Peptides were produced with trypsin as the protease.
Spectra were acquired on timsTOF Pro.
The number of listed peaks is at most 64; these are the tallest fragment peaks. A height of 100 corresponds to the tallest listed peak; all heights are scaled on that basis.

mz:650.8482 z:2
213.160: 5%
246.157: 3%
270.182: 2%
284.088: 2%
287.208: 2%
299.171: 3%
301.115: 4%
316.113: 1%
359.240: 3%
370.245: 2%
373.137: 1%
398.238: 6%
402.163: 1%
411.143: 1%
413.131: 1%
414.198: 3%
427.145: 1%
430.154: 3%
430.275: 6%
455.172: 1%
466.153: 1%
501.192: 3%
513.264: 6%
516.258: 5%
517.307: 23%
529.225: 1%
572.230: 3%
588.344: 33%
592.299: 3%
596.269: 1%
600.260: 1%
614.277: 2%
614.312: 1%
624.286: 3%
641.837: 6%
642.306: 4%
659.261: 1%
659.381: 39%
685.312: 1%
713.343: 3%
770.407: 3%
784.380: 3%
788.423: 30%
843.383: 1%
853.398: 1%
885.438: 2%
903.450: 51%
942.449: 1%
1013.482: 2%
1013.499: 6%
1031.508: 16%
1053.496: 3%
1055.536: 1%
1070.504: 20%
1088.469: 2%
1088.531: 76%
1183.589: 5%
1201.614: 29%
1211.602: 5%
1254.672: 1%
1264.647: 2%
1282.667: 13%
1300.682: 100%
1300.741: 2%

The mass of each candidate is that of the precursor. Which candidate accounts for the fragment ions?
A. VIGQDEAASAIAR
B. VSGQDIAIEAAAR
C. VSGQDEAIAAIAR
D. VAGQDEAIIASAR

Option A. b and y ions with a match: 21 for A, 3 for B, 6 for C and 6 for D.

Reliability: 99%
Assignments:
* 213.160 = b(2)
* 246.157 = y(2)
* 270.182 = b(3)
* 299.171 = int. IGQ
* 301.115 = int. GQD
* 316.113 = int. DEA
* 359.240 = y(3)
* 370.245 = a(4)
* 373.137 = int. QDE
* 398.238 = b(4)
* 414.198 = int. IGQD
* 430.154 = int. GQDE
* 430.275 = y(4)
* 513.264 = b(5)
* 516.258 = y(10)++
* 517.307 = y(5)
* 588.344 = y(6)
* 592.299 = y(12)-H2O++
* 614.312 = a(6)
* 641.837 = parent-H2O++
* 642.306 = b(6)
* 659.381 = y(7)
* 713.343 = b(7)
* 770.407 = y(8)-H2O
* 784.380 = b(8)
* 788.423 = y(8)
* 853.398 = b(9)-H2O
* 885.438 = y(9)-H2O
* 903.450 = y(9)
* 942.449 = b(10)
* 1013.499 = y(10)-H2O
* 1031.508 = y(10)
* 1055.536 = b(11)
* 1088.531 = y(11)
* 1201.614 = y(12)
* 1300.682 = parent